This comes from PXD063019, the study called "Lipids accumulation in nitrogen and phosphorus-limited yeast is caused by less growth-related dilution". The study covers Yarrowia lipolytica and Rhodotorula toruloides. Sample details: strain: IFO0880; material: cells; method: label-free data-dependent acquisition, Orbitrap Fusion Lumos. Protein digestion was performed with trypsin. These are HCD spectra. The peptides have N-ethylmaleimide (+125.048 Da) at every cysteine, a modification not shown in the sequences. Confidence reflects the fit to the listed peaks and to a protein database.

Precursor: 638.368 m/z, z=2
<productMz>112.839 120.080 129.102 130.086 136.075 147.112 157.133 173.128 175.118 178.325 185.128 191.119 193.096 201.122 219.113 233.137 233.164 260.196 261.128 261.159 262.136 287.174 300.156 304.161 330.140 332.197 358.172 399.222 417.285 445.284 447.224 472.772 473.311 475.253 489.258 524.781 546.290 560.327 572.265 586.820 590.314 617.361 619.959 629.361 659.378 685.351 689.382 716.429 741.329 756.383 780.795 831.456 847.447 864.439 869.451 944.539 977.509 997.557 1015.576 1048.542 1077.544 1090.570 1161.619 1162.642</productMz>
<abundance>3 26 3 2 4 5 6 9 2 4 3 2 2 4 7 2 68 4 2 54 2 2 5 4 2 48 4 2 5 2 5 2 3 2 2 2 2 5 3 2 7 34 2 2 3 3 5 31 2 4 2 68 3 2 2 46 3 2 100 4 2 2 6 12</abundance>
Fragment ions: y1 at 147.112 | y2 at 260.196 | y4 at 473.311 | y6 at 617.361 | y7 at 716.429 | y8 at 831.456 | y9 at 944.539 | y9++ at 472.772 | y10 at 1015.576 | y11 at 1162.642 | b2 at 261.159 | b3 at 332.197 | b4 at 445.284 | b6 at 659.378 | y1-H2O at 129.102 | y1-NH3 at 130.086 | y10-H2O at 997.557 | a2 at 233.164 | a4 at 417.285 | precursor-H2O++ at 629.361 | int(AL-CO) at 157.133 | int(AL) at 185.128 | int(FA-CO) at 191.119 | int(FA) at 219.113 | int(ALD) at 300.156 | int(VGSN) at 358.172 | int(ALDV) at 399.222 | int(FALD) at 447.224 | Imm-F at 120.080
Proposed peptide: LFALDVGSNVLK
Confidence: 0.99
Molecular formula: C59H98N14O17; Monoisotopic mass: 1274.7234 Da; Intensity explained: 84%; Backbone bonds with an ion: 9 of 11; Measured neutral mass: 1274.721 Da; Residues whose order the peaks leave open: G7-S8, N9-V10